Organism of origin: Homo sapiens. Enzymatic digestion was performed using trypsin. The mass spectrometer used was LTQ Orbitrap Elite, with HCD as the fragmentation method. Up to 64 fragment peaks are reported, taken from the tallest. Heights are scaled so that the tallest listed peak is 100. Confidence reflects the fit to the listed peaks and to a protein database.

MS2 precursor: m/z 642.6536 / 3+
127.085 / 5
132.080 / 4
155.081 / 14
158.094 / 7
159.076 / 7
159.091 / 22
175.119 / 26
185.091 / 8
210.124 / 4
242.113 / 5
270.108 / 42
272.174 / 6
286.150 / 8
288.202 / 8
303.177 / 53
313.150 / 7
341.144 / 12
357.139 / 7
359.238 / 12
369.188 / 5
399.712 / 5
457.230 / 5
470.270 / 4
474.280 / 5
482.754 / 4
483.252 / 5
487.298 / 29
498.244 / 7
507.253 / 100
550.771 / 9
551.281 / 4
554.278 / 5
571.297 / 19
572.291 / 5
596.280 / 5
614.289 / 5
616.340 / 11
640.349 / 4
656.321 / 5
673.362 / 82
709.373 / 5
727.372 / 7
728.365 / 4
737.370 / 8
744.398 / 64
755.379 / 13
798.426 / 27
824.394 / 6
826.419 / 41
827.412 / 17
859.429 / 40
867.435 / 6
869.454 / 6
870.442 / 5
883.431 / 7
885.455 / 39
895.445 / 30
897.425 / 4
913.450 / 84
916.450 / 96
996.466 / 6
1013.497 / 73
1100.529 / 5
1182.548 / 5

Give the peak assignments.
y1 175.119
y2 288.202
y3 359.238
y4 487.298
y5 616.340
y6 673.362
y7 744.398
y8 859.429
y9 916.450
y10 1013.497
y10++ 507.253
y11 1100.529
y11++ 550.771
y17++ 870.442
b4 571.297
b4++ 286.150
b6 755.379
b7 826.419
b8 913.450
b8++ 457.230
b11 1182.548
y1-NH3 158.094
y4-NH3 470.270
y7-NH3 727.372
y10-NH3 996.466
y10-H2O++ 498.244
b4-NH3 554.278
b6-H2O 737.370
b6-H2O++ 369.188
b8-H2O 895.445
a2 272.174
a7 798.426
a8 885.455
int PG-CO 127.085
int PG 155.081
int SA 159.076
int PS 185.091
int SPG 242.113
int PGD 270.108
int ASPG 313.150
int PGDA 341.144
int SPGD 357.139
Imm-W 159.091

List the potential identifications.
WLRDPSASPGDAGEQAIR, confident, 99%

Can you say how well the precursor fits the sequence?
Computed m/z 642.6537, giving -0.1 ppm error.

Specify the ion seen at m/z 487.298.
The peak at m/z 487.298 comes from y4, that is, the last 4 residues (QAIR), charge 1+.

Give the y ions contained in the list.
y1, y2, y3, y4, y5, y6, y7, y8, y9, y10, y11 and y17.